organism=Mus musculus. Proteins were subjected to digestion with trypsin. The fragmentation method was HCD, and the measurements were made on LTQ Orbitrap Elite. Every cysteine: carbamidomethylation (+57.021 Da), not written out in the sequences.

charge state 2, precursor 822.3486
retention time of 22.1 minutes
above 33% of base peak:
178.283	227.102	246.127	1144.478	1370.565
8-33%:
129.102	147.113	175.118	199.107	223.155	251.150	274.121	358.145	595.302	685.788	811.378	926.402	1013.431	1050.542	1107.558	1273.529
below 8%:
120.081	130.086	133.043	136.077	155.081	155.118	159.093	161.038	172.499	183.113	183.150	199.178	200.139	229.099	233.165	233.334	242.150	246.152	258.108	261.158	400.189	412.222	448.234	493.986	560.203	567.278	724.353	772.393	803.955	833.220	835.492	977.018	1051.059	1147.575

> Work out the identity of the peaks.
[(175.118, "y1 +R"), (448.234, "y3 +CI"), (595.302, "y4 +F"), (724.353, "y5 +E"), (811.378, "y6 +S"), (926.402, "y7 +D"), (1013.431, "y8 +S"), (1144.478, "y9 +M"), (1273.529, "y10 +E"), (1370.565, "y11 +P"), (685.788, "y11 2+"), (274.121, "b2 +CI"), (133.043, "a1"), (246.127, "a2"), (199.107, "internal PE-CO"), (227.102, "internal PE"), (358.145, "internal PEM"), (560.203, "internal PEMSD"), (120.081, "imm. F")]

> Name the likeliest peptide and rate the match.
1. CIPEMSDSEFCIR (confidence 0.99)

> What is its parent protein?
Proteasome assembly chaperone 2 (Psmg2, Q9EST4), residues 168 to 180.

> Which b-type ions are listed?
b2.

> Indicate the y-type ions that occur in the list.
y1, y3, y4, y5, y6, y7, y8, y9, y10 and y11.